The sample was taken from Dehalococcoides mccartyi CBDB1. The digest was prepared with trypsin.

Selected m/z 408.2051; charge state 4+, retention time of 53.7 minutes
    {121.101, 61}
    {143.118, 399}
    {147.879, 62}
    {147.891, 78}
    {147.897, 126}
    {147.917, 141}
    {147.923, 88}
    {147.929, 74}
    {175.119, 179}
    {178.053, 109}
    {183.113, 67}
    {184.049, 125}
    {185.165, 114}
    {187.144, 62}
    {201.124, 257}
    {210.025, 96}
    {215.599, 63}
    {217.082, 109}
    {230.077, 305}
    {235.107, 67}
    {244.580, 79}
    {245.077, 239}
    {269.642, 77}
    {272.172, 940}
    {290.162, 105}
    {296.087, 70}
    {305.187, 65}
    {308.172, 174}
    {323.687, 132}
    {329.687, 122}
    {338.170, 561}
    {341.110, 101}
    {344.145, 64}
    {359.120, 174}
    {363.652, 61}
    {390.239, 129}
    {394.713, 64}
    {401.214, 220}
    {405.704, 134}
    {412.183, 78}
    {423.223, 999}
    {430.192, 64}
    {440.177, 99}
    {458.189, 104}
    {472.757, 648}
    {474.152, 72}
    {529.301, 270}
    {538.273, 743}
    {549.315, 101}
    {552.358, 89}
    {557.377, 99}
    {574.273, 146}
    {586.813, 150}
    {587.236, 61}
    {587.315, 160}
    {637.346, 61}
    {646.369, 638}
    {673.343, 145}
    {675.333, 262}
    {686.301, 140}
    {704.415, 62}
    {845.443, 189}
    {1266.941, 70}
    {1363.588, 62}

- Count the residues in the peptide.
  Its length is 15 residues.

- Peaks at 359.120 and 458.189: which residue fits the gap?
  The gap equals 99.069 and corresponds to valine (V), which has a residue mass of 99.068.

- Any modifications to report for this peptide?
  Nope.

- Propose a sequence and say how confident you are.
  1) GGDEVDLVGLHHEPR | very strong, 99%

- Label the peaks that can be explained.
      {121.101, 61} [none]
    {143.118, 399} [none]
    {147.879, 62} [none]
    {147.891, 78} [none]
    {147.897, 126} [none]
    {147.917, 141} [none]
    {147.923, 88} [none]
    {147.929, 74} [none]
    {175.119, 179} [y1]
    {178.053, 109} [none]
    {183.113, 67} [none]
    {184.049, 125} [none]
    {185.165, 114} [none]
    {187.144, 62} [none]
    {201.124, 257} [none]
    {210.025, 96} [none]
    {215.599, 63} [none]
    {217.082, 109} [internal DE-CO]
    {230.077, 305} [b3]
    {235.107, 67} [none]
    {244.580, 79} [none]
    {245.077, 239} [internal DE]
    {269.642, 77} [y4^2]
    {272.172, 940} [y2]
    {290.162, 105} [none]
    {296.087, 70} [none]
    {305.187, 65} [none]
    {308.172, 174} [internal GLH]
    {323.687, 132} [none]
    {329.687, 122} [none]
    {338.170, 561} [y5^2]
    {341.110, 101} [b4-H2O]
    {344.145, 64} [internal DEV]
    {359.120, 174} [b4]
    {363.652, 61} [none]
    {390.239, 129} [none]
    {394.713, 64} [y6^2]
    {401.214, 220} [y3]
    {405.704, 134} [none]
    {412.183, 78} [none]
    {423.223, 999} [y7^2]
    {430.192, 64} [a5]
    {440.177, 99} [b5-H2O]
    {458.189, 104} [b5]
    {472.757, 648} [y8^2]
    {474.152, 72} [none]
    {529.301, 270} [y9^2]
    {538.273, 743} [y4]
    {549.315, 101} [none]
    {552.358, 89} [none]
    {557.377, 99} [none]
    {574.273, 146} [none]
    {586.813, 150} [y10^2]
    {587.236, 61} [none]
    {587.315, 160} [y10^2 13C]
    {637.346, 61} [none]
    {646.369, 638} [none]
    {673.343, 145} [none]
    {675.333, 262} [y5]
    {686.301, 140} [b7]
    {704.415, 62} [none]
    {845.443, 189} [y7]
    {1266.941, 70} [none]
    {1363.588, 62} [none]

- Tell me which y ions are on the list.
  y1, y2, y3, y4, y5, y6, y7, y8, y9 and y10.

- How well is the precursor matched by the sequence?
  That is an error of +0.4 ppm, since the calculated m/z is 408.2049.

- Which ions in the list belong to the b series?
  b3, b4, b5 and b7.